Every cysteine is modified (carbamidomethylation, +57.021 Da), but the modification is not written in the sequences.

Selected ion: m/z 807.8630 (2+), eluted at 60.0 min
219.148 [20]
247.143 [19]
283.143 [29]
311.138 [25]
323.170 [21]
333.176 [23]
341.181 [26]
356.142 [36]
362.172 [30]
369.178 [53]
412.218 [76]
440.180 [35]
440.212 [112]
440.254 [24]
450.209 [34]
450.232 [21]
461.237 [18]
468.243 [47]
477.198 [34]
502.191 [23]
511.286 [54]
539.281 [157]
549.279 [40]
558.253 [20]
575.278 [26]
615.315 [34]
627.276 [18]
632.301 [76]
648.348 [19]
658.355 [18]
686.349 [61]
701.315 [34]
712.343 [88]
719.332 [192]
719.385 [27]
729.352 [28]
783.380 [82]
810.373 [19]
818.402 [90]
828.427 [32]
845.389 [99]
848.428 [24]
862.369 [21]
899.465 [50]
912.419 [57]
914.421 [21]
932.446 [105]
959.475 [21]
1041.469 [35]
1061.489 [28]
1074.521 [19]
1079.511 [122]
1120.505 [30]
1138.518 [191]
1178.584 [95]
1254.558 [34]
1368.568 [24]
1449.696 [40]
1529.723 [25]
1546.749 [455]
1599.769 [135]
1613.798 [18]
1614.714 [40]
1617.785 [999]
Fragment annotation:
  450.21 y3 +M[Oxidation]QR
  549.28 y4 +V
  712.34 y5 +Y
  783.38 y6 +A
  912.42 y7 +E
  1041.47 y8 +E
  1138.52 y9 +P
  627.28 y10²⁺ +D
  1368.57 y11 +D
  247.14 b2 +FV
  362.17 b3 +D
  477.20 b4 +D
  648.35 y5-CH4SO
  719.39 y6-CH4SO
  848.43 y7-CH4SO
  1074.52 y9-CH4SO
  1120.51 y9-H2O
  219.15 a2
  1614.71 precursor
Candidate peptides:
1. FVDDPEEAYVM[Oxidation]QR, probability 99%
Precursor error: +5.1 ppm; Matched intensity: 18%; Bond coverage: 9 of 12; Source protein: Ubiquinone biosynthesis protein coq4, mitochondrial (coq4, O94453); Location: 157-169; Protein's organism: Schizosaccharomyces pombe; Measured neutral mass: 1613.711 Da; Residues whose order the peaks leave open: F1-V2, M11-R13

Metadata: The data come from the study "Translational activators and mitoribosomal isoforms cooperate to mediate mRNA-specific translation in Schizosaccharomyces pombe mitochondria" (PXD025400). This sample is of Schizosaccharomyces pombe 927 origin. Conditions of this sample: material: mitochondria; extract: anti-cMyc immunoprecipitate. The protease here was trypsin. MS/MS acquired on timsTOF Pro.